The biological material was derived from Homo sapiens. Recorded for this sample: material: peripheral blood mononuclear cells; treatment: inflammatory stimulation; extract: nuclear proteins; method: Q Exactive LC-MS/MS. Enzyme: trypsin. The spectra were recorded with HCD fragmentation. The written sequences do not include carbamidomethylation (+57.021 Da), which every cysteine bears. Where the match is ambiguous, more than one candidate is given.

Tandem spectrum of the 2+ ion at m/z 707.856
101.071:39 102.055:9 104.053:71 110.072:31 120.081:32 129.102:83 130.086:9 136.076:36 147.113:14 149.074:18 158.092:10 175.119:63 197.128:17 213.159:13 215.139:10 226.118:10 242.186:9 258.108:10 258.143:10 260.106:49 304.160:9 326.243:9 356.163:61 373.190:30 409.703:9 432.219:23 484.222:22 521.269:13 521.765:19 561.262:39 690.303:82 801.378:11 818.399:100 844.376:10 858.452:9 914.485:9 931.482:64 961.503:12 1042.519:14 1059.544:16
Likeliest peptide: (-17.03)-QLMQLKEEQER (confident, 99%)
Elemental formula: C59H99N17O21S
Calculated mass: 1413.6922 Da
Matched intensity: 72%
Source protein: Differentially expressed in FDCP 6 homolog (DEF6, Q9H4E7)
Protein positions: 472-482
Order not fixed by the main ion series: Q1-M3
Matched peaks: imm. Q 101.07 | imm. E 102.06 | imm. M 104.05 | y1-NH3 158.09 | y1 175.12 | a2 197.13 | internal LK 242.19 | internal EQ 258.11 | internal KE 258.14 | internal MQ 260.11 | y2 304.16 | b3 356.16 | internal LMQ 373.19 | y6^2 409.70 | y3 432.22 | b4 484.22 | y8-H2O^2 521.27 | y8-NH3^2 521.77 | y4 561.26 | y5 690.30 | y6-NH3 801.38 | y6 818.40 | y7 931.48 | y8-NH3 1042.52 | y8 1059.54